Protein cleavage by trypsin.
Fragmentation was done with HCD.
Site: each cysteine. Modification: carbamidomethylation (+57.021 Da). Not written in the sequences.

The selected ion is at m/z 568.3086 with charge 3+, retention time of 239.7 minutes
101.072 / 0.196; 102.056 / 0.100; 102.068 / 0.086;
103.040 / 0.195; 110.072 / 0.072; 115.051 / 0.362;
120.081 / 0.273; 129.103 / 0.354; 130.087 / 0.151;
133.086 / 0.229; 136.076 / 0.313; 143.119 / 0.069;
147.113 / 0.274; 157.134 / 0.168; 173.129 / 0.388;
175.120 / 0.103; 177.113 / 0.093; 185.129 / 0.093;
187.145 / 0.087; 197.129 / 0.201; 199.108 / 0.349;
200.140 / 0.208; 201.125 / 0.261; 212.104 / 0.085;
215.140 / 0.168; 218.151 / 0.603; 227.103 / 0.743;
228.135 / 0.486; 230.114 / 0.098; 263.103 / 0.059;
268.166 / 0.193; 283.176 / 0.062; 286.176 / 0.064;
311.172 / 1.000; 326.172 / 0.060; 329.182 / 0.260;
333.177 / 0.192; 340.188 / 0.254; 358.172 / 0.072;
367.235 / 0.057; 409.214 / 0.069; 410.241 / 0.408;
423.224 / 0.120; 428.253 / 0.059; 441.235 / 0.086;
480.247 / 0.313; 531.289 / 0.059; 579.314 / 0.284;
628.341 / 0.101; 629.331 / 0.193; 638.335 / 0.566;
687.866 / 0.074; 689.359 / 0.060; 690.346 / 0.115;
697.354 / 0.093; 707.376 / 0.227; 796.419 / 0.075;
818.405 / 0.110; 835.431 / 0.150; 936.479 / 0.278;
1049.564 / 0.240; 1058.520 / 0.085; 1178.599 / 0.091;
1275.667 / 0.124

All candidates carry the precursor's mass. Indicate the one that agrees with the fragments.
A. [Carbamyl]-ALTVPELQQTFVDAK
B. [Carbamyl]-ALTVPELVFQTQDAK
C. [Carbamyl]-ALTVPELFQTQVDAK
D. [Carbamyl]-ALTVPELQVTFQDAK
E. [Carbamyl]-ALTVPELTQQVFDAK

Answer: E ([Carbamyl]-ALTVPELTQQVFDAK). Matched fragment ions of the b and y series: 14 for A, 14 for B, 13 for C, 13 for D and 17 for E.

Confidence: confident, 99%
Ions assigned:
b3-H2O 311.172
PE internal 227.103
y2 218.151
y11++ 638.335
b2 228.135
b4-H2O 410.241
b1 115.051
y1-H2O 129.103
PE-CO internal 199.108
y4 480.247
y5 579.314
y8 936.479
y1 147.113
immonium F 120.081
y2-NH3 201.125
b3 329.182
PEL internal 340.188
y9 1049.564
y6 707.376
a2 200.140
VP internal 197.129
immonium Q 101.072
y11-H2O++ 629.331
y3 333.177
LT internal 215.140
y1-NH3 130.087
y7 835.431
y11 1275.667
y6-NH3 690.346
y7-NH3 818.405
immonium E 102.056
TQ internal 230.114
PELTQQ internal 697.354
y10 1178.599
LT-CO internal 187.145
PELT internal 441.235
TQ-H2O internal 212.104
y12++ 687.866
TQQ internal 358.172
y7-H2O++ 409.214
VPE internal 326.172
y6-H2O 689.359
FD internal 263.103
b4 428.253